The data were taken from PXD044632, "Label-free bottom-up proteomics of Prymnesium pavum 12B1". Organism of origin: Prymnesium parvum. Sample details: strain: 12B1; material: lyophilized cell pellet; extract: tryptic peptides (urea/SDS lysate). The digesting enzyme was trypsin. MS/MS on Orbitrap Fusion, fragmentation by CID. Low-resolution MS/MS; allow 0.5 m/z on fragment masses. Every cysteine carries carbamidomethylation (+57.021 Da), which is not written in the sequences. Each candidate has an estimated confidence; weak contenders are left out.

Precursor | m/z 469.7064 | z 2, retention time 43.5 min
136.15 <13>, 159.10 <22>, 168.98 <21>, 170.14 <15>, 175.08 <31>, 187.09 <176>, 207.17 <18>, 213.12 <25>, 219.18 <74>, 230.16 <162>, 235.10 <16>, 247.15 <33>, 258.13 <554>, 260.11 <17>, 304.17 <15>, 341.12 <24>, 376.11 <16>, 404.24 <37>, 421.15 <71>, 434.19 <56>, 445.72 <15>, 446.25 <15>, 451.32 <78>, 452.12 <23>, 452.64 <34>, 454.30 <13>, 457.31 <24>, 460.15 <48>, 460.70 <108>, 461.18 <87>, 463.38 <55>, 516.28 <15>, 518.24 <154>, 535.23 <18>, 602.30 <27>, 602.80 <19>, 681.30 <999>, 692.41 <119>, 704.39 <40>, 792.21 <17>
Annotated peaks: 175.08 y1 +R | 404.24 y3 +ND | 518.24 y4 +N | 681.30 y5 +Y | 341.12 y5^2 | 434.19 y6^2 +W | 258.13 b2 +AW | 421.15 b3 +Y | 535.23 b4 +N | 230.16 a2 | 460.70 p-18^2 | 159.10 imm. W
Candidates:
* AWYNNDR (98%)
Monoisotopic mass: 937.4042 Da
Precursor error: -6.4 ppm
Matched intensity: 68%
Bonds covered: 5 of 6
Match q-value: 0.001
Organism: Prymnesium parvum
Order not shown by the fragments: N5-D6